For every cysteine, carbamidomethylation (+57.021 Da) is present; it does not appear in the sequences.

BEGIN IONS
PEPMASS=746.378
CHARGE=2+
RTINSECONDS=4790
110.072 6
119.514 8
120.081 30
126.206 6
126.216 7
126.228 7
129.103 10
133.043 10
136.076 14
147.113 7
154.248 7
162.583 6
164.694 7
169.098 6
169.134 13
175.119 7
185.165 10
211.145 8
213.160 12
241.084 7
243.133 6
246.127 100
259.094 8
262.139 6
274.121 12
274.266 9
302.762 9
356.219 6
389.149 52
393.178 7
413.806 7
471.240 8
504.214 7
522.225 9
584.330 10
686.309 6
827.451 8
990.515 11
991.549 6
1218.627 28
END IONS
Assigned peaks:
129.103  y1-H2O+
133.043  a1+
147.113  y1+
243.133  int LE
246.127  a2+
262.139  y2+
274.121  b2+
356.219  int ILE
389.149  b3+
393.178  y3+
471.240  int DILE
504.214  y4-H2O+
522.225  y4+
990.515  y8+
1218.627  y10+
Candidates, best first: {"CIDILELIEMDK": "very strong, 99%"}
Mods: only the fixed ones | Calculated mass: 1490.7361 Da | Organism: Drosophila melanogaster | Stretches of unproven order: C1-I2, L5-I8

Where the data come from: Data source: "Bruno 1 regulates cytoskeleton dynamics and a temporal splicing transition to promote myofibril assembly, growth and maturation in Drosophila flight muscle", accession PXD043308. The sample analysed here came from Drosophila melanogaster. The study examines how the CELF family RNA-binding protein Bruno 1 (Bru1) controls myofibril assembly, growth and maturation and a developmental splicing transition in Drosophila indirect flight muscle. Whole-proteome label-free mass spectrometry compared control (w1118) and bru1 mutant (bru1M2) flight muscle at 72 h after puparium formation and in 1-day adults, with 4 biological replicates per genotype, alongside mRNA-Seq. The sample: material: flight muscle. The proteins had been digested by trypsin. Instrument used: Q Exactive HF. Fragmentation used: HCD.